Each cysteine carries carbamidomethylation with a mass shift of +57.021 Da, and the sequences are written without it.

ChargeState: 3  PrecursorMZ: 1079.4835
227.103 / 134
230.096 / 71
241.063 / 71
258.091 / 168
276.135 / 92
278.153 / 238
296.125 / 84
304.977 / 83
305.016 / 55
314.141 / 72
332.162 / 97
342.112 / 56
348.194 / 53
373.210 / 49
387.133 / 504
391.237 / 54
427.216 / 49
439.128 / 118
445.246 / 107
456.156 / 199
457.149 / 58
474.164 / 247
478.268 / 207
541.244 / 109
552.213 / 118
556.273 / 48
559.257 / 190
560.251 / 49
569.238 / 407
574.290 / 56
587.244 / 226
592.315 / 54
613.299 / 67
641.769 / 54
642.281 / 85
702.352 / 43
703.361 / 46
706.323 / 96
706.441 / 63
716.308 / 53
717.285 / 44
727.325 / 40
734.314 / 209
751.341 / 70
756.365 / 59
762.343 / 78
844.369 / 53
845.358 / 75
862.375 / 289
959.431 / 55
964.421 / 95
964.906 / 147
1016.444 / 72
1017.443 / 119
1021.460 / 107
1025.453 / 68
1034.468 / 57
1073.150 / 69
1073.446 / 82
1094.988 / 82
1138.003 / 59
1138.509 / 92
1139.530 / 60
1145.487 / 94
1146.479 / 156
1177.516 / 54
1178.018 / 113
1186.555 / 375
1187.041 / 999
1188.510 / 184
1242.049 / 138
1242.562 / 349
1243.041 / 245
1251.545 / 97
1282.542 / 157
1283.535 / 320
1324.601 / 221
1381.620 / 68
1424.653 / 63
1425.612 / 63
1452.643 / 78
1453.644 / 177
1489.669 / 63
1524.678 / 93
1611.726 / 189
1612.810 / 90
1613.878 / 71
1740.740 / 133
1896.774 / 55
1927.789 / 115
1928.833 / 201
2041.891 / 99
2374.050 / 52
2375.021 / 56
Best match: CP(ox)EALFQPSFLGMESAGIHETCYNSIMK as its M+3 isotope [highly likely]
Modifications: oxidation on P2
Chemical formula: C140H213N35O45S4
Monoisotopic mass: 3232.4338 Da
Matched intensity: 41%
Backbone bonds with an ion: 15 of 27
Marked peaks: 278.153 = y2; 391.237 = y3; 478.268 = y4; 592.315 = y5; 1016.444 = y8; 1145.487 = y9; 1282.542 = y10; 641.769 = y10 2+; 1452.643 = y12; 762.343 = y13 2+; 964.421 = y17 2+; 1138.003 = y20 2+; 1186.555 = y21 2+; 474.164 = b4; 587.244 = b5; 734.314 = b6; 862.375 = b7; 959.431 = b8; 574.290 = y5-H2O; 1177.516 = y21-H2O 2+; 1178.018 = y21-NH3 2+; 1242.049 = y22-NH3 2+; 456.156 = b4-H2O; 569.238 = b5-H2O; 716.308 = b6-H2O; 844.369 = b7-H2O; 845.358 = b7-NH3; 706.323 = a6; 332.162 = int. PSF; 348.194 = int. SFL; 427.216 = int. P(ox)EAL; 445.246 = int. PSFL; 1017.443 = y8 13C; 1138.509 = y20 2+ 13C; 1283.535 = y10 13C; 1453.644 = y12 13C

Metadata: Proteolytic enzyme: trypsin. Tandem mass spectra were obtained on Q Exactive HF-X by means of HCD fragmentation.